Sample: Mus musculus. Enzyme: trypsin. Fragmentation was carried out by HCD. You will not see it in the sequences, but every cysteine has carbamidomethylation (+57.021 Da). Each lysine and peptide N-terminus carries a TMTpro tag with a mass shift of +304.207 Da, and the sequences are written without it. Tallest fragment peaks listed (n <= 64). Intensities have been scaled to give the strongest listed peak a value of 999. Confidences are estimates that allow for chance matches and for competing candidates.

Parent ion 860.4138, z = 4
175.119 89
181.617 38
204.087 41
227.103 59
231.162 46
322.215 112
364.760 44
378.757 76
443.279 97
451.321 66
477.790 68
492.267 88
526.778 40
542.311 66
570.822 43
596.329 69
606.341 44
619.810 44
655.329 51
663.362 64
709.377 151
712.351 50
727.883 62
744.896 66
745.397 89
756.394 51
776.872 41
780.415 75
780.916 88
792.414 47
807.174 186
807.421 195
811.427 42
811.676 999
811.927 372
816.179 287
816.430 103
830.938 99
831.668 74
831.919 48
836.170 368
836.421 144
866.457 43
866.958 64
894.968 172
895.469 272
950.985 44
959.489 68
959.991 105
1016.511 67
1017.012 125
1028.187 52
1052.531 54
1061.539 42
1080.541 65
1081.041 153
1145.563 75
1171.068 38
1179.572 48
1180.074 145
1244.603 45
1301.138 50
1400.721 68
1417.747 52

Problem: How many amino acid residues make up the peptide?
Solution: It has 28 residues.

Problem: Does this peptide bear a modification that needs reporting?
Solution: Yep: phosphorylation on S3 and phosphorylation on S6.

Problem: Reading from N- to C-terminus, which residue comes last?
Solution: Arginine, R.

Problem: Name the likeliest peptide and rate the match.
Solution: RLS(ph)LES(ph)EGANEGATAAPELSALEEAFRR, 0.99

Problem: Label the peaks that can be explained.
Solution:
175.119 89 y1
181.617 38 ?
204.087 41 ?
227.103 59 ?
231.162 46 b1^2
322.215 112 b3-H3PO4^2
364.760 44 ?
378.757 76 b4-H3PO4^2
443.279 97 b5-H3PO4^2
451.321 66 ?
477.790 68 ?
492.267 88 b5^2
526.778 40 b6-H3PO4^2
542.311 66 ?
570.822 43 ?
596.329 69 y10^2
606.341 44 ?
619.810 44 b8-H3PO4^2
655.329 51 b9-H3PO4^2
663.362 64 ?
709.377 151 y12^2
712.351 50 b10-H3PO4^2
727.883 62 ?
744.896 66 y13^2
745.397 89 y13^2 iso1
756.394 51 ?
776.872 41 b11-H3PO4^2
780.415 75 y14^2
780.916 88 y14^2 iso1
792.414 47 ?
807.174 186 ?
807.421 195 ?
811.427 42 ?
811.676 999 ?
811.927 372 ?
816.179 287 ?
816.430 103 ?
830.938 99 y15^2
831.668 74 ?
831.919 48 ?
836.170 368 ?
836.421 144 ?
866.457 43 y16^2
866.958 64 y16^2 iso1
894.968 172 y17^2
895.469 272 y17^2 iso1
950.985 44 y18-NH3^2
959.489 68 y18^2
959.991 105 y18^2 iso1
1016.511 67 y19^2
1017.012 125 y19^2 iso1
1028.187 52 ?
1052.531 54 ?
1061.539 42 y9-NH3
1080.541 65 y21^2
1081.041 153 y21^2 iso1
1145.563 75 ?
1171.068 38 ?
1179.572 48 y23-H3PO4^2
1180.074 145 ?
1244.603 45 ?
1301.138 50 ?
1400.721 68 y12-NH3
1417.747 52 y12

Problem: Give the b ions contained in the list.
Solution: b1 and b5.

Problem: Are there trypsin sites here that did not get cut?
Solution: Count: 2. Location: after R1 and R27.

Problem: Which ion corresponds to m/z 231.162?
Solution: m/z 231.162 = b1^2; the first residue (R), charge 2+.

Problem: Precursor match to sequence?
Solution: Taking 860.4120 as the calculated m/z, the error equals +2.1 ppm.